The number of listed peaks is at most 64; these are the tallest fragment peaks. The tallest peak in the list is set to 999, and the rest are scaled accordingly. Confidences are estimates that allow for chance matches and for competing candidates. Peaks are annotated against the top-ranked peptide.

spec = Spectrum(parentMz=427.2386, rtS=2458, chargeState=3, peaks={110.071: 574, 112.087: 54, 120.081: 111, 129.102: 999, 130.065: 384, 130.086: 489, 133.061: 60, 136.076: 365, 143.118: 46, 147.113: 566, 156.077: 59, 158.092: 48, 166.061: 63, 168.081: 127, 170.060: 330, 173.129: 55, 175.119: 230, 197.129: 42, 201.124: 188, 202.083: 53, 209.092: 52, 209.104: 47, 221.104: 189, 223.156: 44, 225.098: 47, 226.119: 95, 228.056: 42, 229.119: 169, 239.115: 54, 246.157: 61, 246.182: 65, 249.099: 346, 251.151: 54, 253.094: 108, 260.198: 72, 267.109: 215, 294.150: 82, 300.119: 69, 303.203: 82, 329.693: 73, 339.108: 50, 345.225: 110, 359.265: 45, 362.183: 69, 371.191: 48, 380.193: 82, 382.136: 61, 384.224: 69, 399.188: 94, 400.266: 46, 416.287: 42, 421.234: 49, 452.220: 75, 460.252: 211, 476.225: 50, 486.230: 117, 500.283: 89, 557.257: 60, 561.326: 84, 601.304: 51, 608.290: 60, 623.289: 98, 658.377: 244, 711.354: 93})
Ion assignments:
- 147.113: y1+
- 260.198: y2+
- 359.265: y3+
- 561.326: y5+
- 658.377: y6+
- 329.693: y6++
- 384.224: y10+++
- 267.109: b2+
- 380.193: b3+
- 129.102: y1-H2O+
- 130.086: y1-NH3+
- 249.099: b2-H2O+
- 362.183: b3-H2O+
- 476.225: b4-H2O+
- 452.220: b8-H2O++
- 239.115: a2+
- 421.234: p-H2O+++
- 300.119: int(PSD)
- 399.188: int(PSDV)
- 110.071: Imm-H
Proposed peptides:
* EHINKPSDVLK 99%
PTMs: none | Chemical formula: C56H94N16O18 | Monoisotopic mass: 1278.6932 Da | Matched intensity: 49% | Backbone bonds with an ion: 8 of 10 | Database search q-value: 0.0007 | Neutral mass: 1278.694 Da | Order not fixed by the main ion series: N4-K5, S7-D8

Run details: Proteolysis was carried out with trypsin. For these measurements the instrument was Orbitrap Exploris 480 and fragmentation was done by HCD.